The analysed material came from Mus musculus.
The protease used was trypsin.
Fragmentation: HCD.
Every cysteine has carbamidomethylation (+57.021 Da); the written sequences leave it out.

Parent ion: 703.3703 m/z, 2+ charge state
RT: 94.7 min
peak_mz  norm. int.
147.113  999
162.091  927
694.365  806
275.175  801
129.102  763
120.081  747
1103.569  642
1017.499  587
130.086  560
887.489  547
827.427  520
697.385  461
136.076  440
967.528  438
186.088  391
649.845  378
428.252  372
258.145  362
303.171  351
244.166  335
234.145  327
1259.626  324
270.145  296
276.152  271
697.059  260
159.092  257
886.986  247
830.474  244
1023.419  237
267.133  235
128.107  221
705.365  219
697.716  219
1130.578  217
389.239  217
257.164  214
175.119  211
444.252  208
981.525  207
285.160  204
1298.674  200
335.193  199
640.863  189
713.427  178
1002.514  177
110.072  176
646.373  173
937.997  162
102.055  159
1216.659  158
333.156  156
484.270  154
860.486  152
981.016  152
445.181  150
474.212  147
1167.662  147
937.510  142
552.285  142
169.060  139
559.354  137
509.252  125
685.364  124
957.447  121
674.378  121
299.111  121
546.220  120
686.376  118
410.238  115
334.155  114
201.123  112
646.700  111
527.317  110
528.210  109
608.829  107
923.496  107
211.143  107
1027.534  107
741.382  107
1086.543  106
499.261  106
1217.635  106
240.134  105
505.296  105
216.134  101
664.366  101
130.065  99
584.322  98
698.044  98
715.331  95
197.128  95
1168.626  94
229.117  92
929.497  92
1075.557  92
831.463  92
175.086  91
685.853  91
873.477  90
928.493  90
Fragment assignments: 147.113: y1; 276.152: y2; 389.239: y3; 887.489: y7; 444.252: y7++; 1002.514: y8; 1103.569: y9; 552.285: y9++; 1216.659: y10; 608.829: y10++; 303.171: b2; 1017.499: b8; 509.252: b8++; 1130.578: b9; 1259.626: b10; 129.102: y1-H2O; 130.086: y1-NH3; 258.145: y2-H2O; 1086.543: y9-NH3; 285.160: b2-H2O; 162.091: a1; 275.175: a2; 694.365: precursor-H2O++; 201.123: internal DL-CO; 229.117: internal DL; 499.261: internal DLRN; 102.055: imm(E); 120.081: imm(F)
Peptide call: [+42.0106]-FLTDLRNDIEK
Certainty: 70%
Neutral mass: 1404.726 Da